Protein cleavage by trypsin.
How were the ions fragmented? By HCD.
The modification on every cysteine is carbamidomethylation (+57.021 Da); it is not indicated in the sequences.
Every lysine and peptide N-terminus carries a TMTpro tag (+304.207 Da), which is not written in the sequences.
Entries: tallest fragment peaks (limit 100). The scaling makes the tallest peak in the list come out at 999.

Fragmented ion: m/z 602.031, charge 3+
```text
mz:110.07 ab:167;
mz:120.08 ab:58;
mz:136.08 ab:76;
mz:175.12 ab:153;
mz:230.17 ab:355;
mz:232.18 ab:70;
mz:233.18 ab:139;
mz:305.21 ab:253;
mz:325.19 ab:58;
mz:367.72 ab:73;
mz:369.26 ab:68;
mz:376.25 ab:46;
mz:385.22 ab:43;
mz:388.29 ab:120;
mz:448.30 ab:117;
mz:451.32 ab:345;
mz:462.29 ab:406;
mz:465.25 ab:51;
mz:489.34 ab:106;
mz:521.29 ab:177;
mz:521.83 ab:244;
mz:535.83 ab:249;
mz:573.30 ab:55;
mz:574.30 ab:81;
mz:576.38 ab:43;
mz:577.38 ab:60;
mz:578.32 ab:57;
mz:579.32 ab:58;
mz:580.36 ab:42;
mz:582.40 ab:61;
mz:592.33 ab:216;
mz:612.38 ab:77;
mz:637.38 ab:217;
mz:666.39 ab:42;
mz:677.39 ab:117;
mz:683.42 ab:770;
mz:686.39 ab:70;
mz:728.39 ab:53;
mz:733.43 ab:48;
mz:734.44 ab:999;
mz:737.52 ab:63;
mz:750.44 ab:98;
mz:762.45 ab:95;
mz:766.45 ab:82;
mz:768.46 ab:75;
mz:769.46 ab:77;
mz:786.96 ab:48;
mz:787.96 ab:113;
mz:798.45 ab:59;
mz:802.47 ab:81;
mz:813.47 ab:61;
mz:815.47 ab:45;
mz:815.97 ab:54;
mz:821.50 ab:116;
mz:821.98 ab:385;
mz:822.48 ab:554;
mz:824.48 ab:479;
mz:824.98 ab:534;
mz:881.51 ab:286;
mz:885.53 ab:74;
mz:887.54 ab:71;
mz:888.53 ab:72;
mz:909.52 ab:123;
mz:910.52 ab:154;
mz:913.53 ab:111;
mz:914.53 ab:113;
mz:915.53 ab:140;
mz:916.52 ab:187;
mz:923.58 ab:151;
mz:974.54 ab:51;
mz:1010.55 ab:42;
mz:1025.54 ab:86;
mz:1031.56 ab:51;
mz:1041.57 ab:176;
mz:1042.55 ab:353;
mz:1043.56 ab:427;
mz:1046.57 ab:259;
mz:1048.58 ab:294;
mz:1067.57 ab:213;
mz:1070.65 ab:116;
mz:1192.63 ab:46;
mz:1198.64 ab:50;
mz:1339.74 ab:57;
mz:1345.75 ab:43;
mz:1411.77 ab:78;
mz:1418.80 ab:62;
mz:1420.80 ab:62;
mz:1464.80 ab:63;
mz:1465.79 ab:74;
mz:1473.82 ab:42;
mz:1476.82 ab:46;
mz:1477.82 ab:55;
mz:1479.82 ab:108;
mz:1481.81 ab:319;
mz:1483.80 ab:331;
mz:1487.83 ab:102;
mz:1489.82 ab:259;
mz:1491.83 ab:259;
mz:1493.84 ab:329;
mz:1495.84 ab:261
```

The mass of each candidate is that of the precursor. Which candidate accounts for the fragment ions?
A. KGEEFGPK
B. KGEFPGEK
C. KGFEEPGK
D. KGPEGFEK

B = KGEFPGEK. Number of matched b and y ions: 9 for A, 15 for B, 10 for C and 7 for D.

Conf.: very high, 99%
Interpreted peaks: 120.08 imm F, 305.21 tag ion, 367.72 y4++, 369.26 b1++, 451.32 y1+, 462.29 b3++, 535.83 b4++, 580.36 y2+, 637.38 y3+, 677.39 b7++, 734.44 y4+, 737.52 b1+, 881.51 y5+, 923.58 b3+, 1010.55 y6+, 1067.57 y7+, 1070.65 b4+